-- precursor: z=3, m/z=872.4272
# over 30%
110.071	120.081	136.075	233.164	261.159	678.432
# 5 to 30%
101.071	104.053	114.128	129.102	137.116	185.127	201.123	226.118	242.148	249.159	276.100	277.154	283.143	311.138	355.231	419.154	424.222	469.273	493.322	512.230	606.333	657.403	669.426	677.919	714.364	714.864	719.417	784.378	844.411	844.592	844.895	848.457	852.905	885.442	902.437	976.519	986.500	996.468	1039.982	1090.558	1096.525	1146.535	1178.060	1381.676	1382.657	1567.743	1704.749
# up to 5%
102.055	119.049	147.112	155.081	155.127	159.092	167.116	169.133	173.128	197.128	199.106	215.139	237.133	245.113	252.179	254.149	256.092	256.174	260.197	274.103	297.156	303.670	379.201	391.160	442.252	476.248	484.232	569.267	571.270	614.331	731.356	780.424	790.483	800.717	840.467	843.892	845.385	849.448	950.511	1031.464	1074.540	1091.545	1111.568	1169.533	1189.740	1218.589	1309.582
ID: LFYLSGMVHGEYQNQEIHNLGR(+10)
Conf.: 0.99
PTMs: a heavy SILAC label on R22
Elemental formula: C110[13C]6H173N29[15N]4O34S
Theoretical neutral mass: 2614.2626 Da
Precursor error: -1.1 ppm
Intensity explained: 64%
Cleavages seen: 17 of 21
Source protein: Ribosome biogenesis protein BMS1 homolog (BMS1, Q14692)
Residues: 216-237
Fragment annotation: Imm-Q = 101.071; Imm-E = 102.055; Imm-M = 104.053; Imm-H = 110.071; Imm-F = 120.081; Imm-Y = 136.075; y1-H2O = 167.116; int LS-CO = 173.128; y1 = 185.127; int LS = 201.123; a2 = 233.164; int VH = 237.133; y2 = 242.148; int YL-CO = 249.159; b2 = 261.159; int SGM = 276.100; int YL = 277.154; int FY-CO = 283.143; y5 2+ = 303.670; int FY = 311.138; y3 = 355.231; b3 = 424.222; y4 = 469.273; y5 = 606.333; y6 = 719.417; y19 3+ = 731.356; y13 2+ = 784.378; y14-H2O 2+ = 843.892; y7 = 848.457; y14 2+ = 852.905; y15 2+ = 902.437; y8 = 976.519; y17 2+ = 996.468; y18-NH3 2+ = 1031.464; y18 2+ = 1039.982; y9 = 1090.558; y19 2+ = 1096.525; y20 2+ = 1178.060; y11 = 1381.676; y13 = 1567.743

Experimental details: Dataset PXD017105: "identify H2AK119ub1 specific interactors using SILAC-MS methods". The sample under study is from Homo sapiens. SILAC-labelled 293T nuclear extract; pull-down with biotinylated H2A or H2AK119ub1 mononucleosomes on streptavidin beads; light and heavy eluates combined, in-gel digested; nano-LC-MS/MS on Easy nLC 1000 with Q Exactive. Sample details: strain: HEK293T; material: nuclear extract pull-down; extract: mononucleosome pull-down, in-gel digest; bait: H2AK119ub1 mononucleosome and unmodified H2A mononucleosome mixed. Enzyme used for proteolysis: trypsin. The peptide ions were fragmented by HCD; the mass spectrometer was Q Exactive.